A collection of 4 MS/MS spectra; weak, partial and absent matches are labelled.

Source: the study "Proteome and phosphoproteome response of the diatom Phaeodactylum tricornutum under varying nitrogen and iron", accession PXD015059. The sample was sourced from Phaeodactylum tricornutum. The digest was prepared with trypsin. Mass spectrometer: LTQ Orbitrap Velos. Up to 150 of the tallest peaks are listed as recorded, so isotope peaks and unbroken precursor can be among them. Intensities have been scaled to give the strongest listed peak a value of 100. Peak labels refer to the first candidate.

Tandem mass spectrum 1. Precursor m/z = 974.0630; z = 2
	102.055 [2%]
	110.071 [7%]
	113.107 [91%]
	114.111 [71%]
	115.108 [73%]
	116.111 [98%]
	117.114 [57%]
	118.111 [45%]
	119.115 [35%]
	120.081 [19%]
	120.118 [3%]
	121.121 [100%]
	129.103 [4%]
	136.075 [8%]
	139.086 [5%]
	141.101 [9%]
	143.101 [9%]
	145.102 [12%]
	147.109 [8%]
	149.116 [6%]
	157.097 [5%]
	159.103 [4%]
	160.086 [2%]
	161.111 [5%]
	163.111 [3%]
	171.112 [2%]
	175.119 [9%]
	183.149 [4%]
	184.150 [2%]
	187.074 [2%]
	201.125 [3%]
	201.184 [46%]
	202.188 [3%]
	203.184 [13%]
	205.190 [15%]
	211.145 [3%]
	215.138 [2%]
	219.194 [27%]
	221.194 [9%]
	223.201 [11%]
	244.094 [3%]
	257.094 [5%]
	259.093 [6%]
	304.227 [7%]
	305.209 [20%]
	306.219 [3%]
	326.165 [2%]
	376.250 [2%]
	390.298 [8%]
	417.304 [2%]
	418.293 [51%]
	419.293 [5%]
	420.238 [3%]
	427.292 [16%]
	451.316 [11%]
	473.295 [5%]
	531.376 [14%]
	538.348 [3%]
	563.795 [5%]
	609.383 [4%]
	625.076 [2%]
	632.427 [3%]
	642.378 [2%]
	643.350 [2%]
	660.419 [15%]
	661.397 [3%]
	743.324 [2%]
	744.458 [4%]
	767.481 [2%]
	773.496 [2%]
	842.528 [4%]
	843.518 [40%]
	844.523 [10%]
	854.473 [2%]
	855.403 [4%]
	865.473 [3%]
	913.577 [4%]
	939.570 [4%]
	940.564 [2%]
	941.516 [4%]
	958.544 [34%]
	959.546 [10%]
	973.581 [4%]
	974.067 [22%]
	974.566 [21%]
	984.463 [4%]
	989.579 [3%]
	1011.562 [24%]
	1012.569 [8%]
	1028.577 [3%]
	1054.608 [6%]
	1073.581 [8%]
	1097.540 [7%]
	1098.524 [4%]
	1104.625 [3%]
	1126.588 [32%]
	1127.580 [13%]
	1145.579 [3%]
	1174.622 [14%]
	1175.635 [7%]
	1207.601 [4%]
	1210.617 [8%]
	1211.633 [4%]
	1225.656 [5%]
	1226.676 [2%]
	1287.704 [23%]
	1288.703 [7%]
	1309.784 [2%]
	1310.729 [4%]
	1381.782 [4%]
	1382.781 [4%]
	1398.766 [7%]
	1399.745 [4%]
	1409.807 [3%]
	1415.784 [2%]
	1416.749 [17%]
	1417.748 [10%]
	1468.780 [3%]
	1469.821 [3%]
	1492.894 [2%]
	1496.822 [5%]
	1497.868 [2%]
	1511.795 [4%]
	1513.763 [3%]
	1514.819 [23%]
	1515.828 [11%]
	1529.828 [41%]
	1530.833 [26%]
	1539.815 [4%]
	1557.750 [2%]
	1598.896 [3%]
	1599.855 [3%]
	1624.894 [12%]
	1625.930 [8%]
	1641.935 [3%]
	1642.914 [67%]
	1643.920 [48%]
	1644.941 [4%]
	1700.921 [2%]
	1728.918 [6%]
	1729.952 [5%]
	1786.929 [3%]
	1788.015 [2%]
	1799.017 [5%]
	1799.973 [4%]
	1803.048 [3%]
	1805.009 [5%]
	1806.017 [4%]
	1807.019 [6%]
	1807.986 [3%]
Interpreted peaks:
y1 451.316
y2 538.348
y3 609.383
y6 958.544
y7 1073.581
y8 1174.622
y9 1287.704
y10 1416.749
y11 1529.828
b1 418.293
b2 531.376
b3 660.419
b4 773.496
b6 989.579
b7 1126.588
b8 1225.656
b11 1496.822
y6-17 941.516
a1 390.298
a3 632.427
prec^2 974.067
imm E 102.055
cleaved tag 305.209
reporter ion 113.107
reporter ion 114.111
reporter ion 115.108
reporter ion 116.111
reporter ion 117.114
reporter ion 118.111
reporter ion 119.115
reporter ion 120.118
reporter ion 121.121
b1 M+1 419.293
y6 M+1 959.546
prec^2 M+1 974.566
y8 M+1 1175.635
y9 M+1 1288.703
y10 M+1 1417.748
y11 M+1 1530.833
What it could be:
1. (+304.21)-ILEITDDVLASK(+304.21) plus a sodium ion in place of a proton (+21.982 Da), site not determined - probable
Taxon: Phaeodactylum tricornutum

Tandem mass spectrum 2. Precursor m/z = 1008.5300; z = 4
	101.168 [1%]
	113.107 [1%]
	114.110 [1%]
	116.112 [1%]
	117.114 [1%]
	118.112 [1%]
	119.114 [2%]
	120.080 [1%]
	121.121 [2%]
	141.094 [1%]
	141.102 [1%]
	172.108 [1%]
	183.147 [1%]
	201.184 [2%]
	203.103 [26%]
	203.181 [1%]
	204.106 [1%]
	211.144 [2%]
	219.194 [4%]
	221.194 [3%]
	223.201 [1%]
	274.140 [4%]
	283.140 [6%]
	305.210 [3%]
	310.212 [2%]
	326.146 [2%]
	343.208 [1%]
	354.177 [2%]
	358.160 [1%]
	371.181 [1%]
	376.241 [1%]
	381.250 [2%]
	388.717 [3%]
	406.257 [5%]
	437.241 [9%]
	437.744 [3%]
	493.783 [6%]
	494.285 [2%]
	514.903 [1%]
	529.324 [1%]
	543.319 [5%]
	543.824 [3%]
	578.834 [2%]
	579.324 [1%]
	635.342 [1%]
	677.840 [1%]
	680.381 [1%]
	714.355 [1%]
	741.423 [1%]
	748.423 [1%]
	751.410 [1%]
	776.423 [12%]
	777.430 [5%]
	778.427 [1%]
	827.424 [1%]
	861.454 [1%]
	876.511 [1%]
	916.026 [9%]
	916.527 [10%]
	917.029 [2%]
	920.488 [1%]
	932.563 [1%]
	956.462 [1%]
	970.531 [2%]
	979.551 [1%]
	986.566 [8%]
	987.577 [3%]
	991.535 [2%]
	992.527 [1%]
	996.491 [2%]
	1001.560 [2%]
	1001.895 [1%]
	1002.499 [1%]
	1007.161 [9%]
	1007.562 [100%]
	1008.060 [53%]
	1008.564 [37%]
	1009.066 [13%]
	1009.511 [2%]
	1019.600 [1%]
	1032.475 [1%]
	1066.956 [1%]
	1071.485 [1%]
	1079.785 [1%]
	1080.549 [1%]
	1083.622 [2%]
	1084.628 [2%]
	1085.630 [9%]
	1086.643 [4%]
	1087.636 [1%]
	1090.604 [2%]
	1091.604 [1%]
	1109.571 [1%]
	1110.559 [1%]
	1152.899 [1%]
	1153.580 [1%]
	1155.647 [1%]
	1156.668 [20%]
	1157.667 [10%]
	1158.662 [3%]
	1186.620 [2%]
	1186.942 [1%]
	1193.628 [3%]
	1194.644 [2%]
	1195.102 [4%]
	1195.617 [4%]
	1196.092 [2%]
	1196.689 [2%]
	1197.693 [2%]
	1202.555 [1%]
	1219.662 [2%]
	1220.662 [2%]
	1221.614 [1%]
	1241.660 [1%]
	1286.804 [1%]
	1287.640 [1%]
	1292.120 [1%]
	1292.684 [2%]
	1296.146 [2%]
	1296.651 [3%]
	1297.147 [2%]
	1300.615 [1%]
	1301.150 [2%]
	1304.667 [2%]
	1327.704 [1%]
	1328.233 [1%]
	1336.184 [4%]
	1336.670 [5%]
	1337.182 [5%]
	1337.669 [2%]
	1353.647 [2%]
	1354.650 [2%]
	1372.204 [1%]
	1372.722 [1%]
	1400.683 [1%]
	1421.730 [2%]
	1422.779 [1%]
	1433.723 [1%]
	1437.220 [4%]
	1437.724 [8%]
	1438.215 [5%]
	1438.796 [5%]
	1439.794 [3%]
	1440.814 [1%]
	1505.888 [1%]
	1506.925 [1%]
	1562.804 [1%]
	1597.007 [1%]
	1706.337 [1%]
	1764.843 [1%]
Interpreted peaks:
y2 203.103
y3 274.140
y7 979.551
y9 1193.628
y10 1292.684
y11 1421.730
y14 1764.843
y21^2 1296.146
y24^2 1437.220
b1 406.257
b4 776.423
b6 986.566
b7 1085.630
b8 1156.668
b11 1438.796
y21-17^2 1287.640
a3 635.342
int. LP-28 183.147
int. LP 211.144
int. PGQ 283.140
int. PLV 310.212
int. APGQ 354.177
int. LED 358.160
int. PLVA 381.250
int. PC(+57.02)LPLV 680.381
cleaved tag 305.210
reporter ion 113.107
reporter ion 114.110
reporter ion 116.112
reporter ion 117.114
reporter ion 118.112
reporter ion 119.114
reporter ion 121.121
y2 M+1 204.106
b4 M+1 777.430
b4 M+2 778.427
b6 M+1 987.577
b7 M+1 1086.643
b8 M+1 1157.667
b8 M+2 1158.662
y21^2 M+1 1296.651
y21^2 M+2 1297.147
y24^2 M+1 1437.724
y24^2 M+2 1438.215
b11 M+1 1439.794
What it could be:
1. (+304.21)-TPC(+57.02)LPLVAPGQPLQDM(+15.99)ILEDVEVDVDK(+304.21)SAAPS isolated at M+2 - favoured
2. (+304.21)-TPC(+57.02)LPLVAPGQP(+15.99)LQDMILEDVEVDVDK(+304.21)SAAPS isolated at M+2 - outside chance
Positional isomers that this scan does not fully resolve.
Taxon: Phaeodactylum tricornutum

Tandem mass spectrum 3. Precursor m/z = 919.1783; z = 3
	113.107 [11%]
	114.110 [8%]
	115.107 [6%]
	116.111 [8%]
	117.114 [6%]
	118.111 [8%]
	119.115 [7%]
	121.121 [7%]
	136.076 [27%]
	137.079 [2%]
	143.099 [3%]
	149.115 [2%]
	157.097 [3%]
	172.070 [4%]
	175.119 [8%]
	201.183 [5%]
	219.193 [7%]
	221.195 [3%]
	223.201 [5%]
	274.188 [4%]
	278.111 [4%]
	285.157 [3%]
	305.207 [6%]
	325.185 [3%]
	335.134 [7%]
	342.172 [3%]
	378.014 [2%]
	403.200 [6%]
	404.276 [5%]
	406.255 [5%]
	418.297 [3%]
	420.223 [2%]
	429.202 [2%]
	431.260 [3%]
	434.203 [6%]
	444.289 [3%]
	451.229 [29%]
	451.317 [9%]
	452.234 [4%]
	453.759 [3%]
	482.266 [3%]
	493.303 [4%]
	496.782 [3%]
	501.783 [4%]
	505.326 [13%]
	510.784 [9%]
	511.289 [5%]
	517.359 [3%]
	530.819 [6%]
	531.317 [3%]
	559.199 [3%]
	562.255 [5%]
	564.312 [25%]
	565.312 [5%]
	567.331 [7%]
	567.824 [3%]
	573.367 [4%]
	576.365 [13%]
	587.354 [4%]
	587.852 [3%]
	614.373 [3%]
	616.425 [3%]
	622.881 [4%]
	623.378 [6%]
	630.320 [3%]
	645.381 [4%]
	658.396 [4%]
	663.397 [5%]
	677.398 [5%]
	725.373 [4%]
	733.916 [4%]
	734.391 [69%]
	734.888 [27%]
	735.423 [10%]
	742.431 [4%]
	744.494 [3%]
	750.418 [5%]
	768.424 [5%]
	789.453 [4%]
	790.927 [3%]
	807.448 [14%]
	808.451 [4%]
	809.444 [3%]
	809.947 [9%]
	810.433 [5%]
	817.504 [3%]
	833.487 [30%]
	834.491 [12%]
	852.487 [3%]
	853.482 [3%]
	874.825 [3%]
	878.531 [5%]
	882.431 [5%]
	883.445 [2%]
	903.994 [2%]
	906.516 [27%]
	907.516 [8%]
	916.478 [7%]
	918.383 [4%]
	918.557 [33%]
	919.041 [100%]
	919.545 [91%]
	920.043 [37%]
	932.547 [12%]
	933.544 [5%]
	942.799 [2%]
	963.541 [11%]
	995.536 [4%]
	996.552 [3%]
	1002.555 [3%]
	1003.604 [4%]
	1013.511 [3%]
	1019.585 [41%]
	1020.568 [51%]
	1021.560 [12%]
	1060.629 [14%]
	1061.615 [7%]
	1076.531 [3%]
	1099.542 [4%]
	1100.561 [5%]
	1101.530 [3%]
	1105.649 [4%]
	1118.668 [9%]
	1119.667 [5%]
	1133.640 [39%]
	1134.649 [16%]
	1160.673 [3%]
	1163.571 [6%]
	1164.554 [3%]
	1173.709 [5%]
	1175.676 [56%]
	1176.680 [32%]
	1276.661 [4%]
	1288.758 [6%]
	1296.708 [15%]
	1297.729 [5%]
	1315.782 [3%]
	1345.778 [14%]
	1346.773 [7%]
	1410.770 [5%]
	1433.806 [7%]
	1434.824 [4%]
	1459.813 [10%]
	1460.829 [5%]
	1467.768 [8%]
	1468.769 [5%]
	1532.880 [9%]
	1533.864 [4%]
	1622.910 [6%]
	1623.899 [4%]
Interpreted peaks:
y1 175.119
y3 451.229
y4 564.312
y5 677.398
y7 833.487
y8 932.547
y9 1019.585
y10 1118.668
y11 1175.676
y12 1288.758
y13 1345.778
y14 1459.813
b1 406.255
b2 505.326
b3 576.365
b4 663.397
b5 750.418
b6 807.448
b7 906.516
b8 963.541
b9 1020.568
b10 1133.640
b11 1296.708
b13 1467.768
y3-17 434.203
y9-17^2 501.783
b4-18 645.381
b9-18 1002.555
a10 1105.649
int. GV 157.097
int. NG 172.070
int. YN 278.111
int. NGI 285.157
int. YNG 335.134
imm Y 136.076
reporter ion 113.107
reporter ion 114.110
reporter ion 115.107
reporter ion 116.111
reporter ion 117.114
reporter ion 118.111
reporter ion 119.115
reporter ion 121.121
imm Y M+1 137.079
y3 M+1 452.234
y4 M+1 565.312
b6 M+1 808.451
y7 M+1 834.491
b7 M+1 907.516
y8 M+1 933.544
y10 M+1 1119.667
b10 M+1 1134.649
y11 M+1 1176.680
y13 M+1 1346.773
y14 M+1 1460.829
b13 M+1 1468.769
What it could be:
1. (+304.21)-TVASSGVGGLYNGIGVSVVGIIP(+15.99)YR - favoured

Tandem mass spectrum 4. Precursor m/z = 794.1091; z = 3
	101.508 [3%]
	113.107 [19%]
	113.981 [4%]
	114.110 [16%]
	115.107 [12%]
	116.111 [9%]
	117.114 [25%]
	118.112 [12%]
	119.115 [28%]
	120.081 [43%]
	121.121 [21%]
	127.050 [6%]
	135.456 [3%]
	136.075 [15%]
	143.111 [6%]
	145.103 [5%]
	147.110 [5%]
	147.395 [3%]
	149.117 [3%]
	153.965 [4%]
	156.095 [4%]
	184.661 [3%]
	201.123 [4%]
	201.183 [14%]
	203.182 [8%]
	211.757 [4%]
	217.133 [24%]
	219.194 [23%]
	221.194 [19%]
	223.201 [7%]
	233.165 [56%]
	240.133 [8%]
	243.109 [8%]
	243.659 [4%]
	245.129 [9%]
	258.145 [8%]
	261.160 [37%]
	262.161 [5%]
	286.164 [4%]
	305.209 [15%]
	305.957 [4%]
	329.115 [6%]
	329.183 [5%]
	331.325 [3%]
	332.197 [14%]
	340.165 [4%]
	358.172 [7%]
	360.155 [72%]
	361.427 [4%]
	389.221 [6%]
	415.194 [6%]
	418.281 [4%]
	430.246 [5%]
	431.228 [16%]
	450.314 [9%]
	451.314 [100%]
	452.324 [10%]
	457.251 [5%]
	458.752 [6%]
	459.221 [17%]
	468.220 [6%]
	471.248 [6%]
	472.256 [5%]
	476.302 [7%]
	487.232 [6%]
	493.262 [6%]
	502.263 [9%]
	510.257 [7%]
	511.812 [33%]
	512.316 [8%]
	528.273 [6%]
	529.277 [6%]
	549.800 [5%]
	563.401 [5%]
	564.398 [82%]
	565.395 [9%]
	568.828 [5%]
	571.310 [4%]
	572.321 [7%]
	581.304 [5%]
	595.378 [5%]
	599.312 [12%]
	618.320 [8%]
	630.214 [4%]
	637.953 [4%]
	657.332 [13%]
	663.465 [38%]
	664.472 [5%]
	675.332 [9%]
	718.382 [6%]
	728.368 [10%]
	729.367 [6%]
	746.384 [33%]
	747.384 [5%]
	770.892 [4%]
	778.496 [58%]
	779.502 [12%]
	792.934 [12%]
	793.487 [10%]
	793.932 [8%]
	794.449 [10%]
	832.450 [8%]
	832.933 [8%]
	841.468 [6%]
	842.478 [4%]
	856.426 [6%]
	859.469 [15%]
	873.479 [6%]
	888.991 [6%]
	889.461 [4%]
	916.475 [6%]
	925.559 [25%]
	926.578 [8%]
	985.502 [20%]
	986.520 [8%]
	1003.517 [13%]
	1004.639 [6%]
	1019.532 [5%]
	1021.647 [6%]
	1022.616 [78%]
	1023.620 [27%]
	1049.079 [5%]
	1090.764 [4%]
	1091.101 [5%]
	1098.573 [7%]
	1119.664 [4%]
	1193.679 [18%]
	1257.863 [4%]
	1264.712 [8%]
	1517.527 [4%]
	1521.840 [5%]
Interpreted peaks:
y1 451.314
y2 564.398
y3 663.465
y4 778.496
y5 925.559
y6 1022.616
y6^2 511.812
y7^2 568.828
y8 1193.679
y9 1264.712
y12 1521.840
b2 261.160
b3 332.197
b4 389.221
b7 618.320
b8 675.332
b9 746.384
b10 859.469
b11 916.475
b12 1003.517
y15-17^2 873.479
b8-18 657.332
b9-18 728.368
b10-18 841.468
b12-18 985.502
b13-18 1098.573
a2 233.165
a9 718.382
int. SI 201.123
int. PF-28 217.133
int. IGS-18 240.133
int. AGN 243.109
int. PF 245.129
int. IGS 258.145
int. LAGS 329.183
int. PFD 360.155
int. PFDV 459.221
cleaved tag 305.209
reporter ion 113.107
reporter ion 114.110
reporter ion 115.107
reporter ion 116.111
reporter ion 117.114
reporter ion 118.112
reporter ion 119.115
reporter ion 121.121
b2 M+1 262.161
y6^2 M+1 512.316
y3 M+1 664.472
b9-18 M+1 729.367
b9 M+1 747.384
y4 M+1 779.502
b10-18 M+1 842.478
y6 M+1 1023.620
What it could be:
1. FLAGSAAGAIGSIAGNPFDVLK(+304.21) - secure
Explained intensity: 67%
Taxon: Phaeodactylum tricornutum